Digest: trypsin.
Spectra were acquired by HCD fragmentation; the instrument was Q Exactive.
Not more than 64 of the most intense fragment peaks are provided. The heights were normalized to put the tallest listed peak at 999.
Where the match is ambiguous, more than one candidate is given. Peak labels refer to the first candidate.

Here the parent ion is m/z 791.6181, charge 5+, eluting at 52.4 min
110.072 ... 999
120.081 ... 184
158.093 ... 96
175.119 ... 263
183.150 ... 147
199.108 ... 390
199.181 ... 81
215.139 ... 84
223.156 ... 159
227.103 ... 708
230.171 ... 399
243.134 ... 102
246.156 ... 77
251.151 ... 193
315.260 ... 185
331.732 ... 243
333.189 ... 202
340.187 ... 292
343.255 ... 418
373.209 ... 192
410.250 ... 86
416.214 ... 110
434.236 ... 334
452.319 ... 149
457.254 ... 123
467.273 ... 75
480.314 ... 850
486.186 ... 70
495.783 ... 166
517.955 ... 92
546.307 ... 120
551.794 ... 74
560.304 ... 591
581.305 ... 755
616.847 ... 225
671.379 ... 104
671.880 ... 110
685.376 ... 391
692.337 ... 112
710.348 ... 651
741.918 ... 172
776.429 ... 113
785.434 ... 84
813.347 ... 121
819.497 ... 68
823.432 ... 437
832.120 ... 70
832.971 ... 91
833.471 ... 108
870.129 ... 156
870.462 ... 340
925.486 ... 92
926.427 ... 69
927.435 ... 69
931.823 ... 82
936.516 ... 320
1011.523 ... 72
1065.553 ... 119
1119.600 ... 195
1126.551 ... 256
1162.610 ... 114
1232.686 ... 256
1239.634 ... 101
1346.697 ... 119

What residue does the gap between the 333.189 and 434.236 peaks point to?
Taking the difference yields 101.047, in agreement with threonine (T), residue mass 101.048.

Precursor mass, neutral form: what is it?
In daltons, 3953.054, from (m/z − 1.00728) × 5.

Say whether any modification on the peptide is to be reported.
Yes. Modification list: a TMT 6/10/11-plex tag on the N-terminus.

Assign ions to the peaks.
y1+ at 175.119, y2+ at 246.156, y3+ at 333.189, y4+ at 434.236, y5+ at 581.305, y6+ at 710.348, y7+ at 823.432, y8+ at 936.516, y9+ at 1065.553, y10+ at 1162.610, y12+ at 1346.697, b1+ at 343.255, b2+ at 480.314, b5+ at 819.497, b5++ at 410.250, b6++ at 467.273, b7++ at 495.783, b8+ at 1119.600, b8++ at 560.304, b9+ at 1232.686, b9++ at 616.847, b10++ at 685.376, b10+++ at 457.254, b11++ at 741.918, b12++ at 785.434, b22+++ at 870.129, y1-NH3+ at 158.093, y6-H2O+ at 692.337, b8-NH3++ at 551.794, b12-H2O++ at 776.429, b13-H2O++ at 832.971, a1+ at 315.260, a2+ at 452.319, int. PE-CO at 199.108, int. LE-CO at 215.139, int. IH-CO at 223.156, int. PE at 227.103, int. LE at 243.134, int. IH at 251.151, int. PLE at 340.187, int. PSADD at 486.186, immonium H at 110.072, immonium F at 120.081, whole tag at 230.171, b13-H2O++ 13C at 833.471, b22+++ 13C at 870.462

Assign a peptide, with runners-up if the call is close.
(+229.16)-IHPLENGEIHISLINGRPSADDPSPELLEFTSAR
Certainty: 99%